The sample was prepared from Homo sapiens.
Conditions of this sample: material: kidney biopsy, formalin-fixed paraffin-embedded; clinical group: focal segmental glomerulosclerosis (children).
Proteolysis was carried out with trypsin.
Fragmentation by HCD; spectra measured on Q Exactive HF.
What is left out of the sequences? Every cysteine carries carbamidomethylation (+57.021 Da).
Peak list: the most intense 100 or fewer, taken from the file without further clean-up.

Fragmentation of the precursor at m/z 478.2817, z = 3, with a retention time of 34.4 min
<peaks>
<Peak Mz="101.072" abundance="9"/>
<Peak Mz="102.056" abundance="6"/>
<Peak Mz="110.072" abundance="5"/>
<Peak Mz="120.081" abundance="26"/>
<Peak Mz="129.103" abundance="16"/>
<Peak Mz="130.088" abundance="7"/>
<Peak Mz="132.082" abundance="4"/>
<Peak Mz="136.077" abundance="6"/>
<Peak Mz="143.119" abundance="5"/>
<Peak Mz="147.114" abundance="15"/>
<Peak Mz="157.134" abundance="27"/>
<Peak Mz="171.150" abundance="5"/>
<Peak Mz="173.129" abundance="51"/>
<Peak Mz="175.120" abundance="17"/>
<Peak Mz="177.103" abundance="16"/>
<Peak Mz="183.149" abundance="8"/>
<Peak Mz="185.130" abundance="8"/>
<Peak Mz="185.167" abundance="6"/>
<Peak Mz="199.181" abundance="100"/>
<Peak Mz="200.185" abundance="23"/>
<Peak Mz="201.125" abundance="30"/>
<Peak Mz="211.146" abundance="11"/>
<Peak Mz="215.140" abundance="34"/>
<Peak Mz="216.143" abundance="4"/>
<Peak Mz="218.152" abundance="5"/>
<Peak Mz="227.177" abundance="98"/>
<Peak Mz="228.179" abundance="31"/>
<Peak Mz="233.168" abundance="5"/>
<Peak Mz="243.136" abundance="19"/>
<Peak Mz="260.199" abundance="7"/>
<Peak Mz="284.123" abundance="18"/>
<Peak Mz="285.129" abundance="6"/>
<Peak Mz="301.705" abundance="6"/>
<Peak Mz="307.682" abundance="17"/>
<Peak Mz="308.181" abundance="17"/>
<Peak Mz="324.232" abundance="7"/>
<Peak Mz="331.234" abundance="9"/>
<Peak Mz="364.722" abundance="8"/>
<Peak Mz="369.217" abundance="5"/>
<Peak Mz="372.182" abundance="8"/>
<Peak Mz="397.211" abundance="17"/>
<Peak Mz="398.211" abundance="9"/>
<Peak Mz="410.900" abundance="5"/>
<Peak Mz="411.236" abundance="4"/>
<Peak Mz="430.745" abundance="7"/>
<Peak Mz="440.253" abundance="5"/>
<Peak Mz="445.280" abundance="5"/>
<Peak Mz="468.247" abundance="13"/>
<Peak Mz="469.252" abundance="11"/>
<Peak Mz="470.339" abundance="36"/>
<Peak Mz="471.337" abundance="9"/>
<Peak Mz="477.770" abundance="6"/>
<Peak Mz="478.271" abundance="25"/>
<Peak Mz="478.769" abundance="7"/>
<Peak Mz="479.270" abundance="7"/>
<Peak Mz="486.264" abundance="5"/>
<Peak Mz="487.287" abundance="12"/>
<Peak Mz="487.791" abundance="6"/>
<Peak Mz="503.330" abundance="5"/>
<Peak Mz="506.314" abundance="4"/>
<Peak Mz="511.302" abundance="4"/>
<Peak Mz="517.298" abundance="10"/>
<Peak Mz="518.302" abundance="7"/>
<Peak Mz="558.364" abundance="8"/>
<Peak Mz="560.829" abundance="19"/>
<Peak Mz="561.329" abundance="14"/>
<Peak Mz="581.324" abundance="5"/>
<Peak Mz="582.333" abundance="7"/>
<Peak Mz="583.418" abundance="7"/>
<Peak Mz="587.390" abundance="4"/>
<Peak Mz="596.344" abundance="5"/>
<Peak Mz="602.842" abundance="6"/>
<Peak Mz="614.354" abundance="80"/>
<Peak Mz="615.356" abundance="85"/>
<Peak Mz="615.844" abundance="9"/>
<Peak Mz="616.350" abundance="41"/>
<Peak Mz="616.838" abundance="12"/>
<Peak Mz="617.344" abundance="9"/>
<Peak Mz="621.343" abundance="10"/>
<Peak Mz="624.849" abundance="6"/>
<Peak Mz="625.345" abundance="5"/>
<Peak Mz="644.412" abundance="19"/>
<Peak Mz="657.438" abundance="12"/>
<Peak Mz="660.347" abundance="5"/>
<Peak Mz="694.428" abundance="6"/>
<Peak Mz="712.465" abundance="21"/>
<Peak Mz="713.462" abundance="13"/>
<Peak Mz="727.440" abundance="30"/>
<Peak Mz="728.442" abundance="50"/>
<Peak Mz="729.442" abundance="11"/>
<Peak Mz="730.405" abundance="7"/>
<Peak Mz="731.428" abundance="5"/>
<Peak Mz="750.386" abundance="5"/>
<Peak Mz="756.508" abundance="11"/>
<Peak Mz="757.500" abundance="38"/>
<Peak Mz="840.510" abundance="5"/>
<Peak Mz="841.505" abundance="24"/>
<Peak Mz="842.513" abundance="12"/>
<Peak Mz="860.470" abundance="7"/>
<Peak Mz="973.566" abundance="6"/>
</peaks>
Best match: ALQFLEEVK(+14.02)VSR (prob. 80%) / other (prob. 20%)
Neutral mass: 1431.823 Da
Ions assigned: 101.072 imm. Q, 102.056 imm. E, 120.081 imm. F, 157.134 a2, 175.120 y1, 185.130 b2, 301.705 y5²⁺, 430.745 y7²⁺, 487.287 y8²⁺, 487.791 y8²⁺+i, 503.330 y4, 560.829 y9²⁺, 561.329 y9²⁺+i, 615.844 y10-H2O²⁺, 616.350 y10-NH3²⁺, 621.343 b11-NH3²⁺, 624.849 y10²⁺, 625.345 y10²⁺+i, 731.428 y6, 860.470 y7, 973.566 y8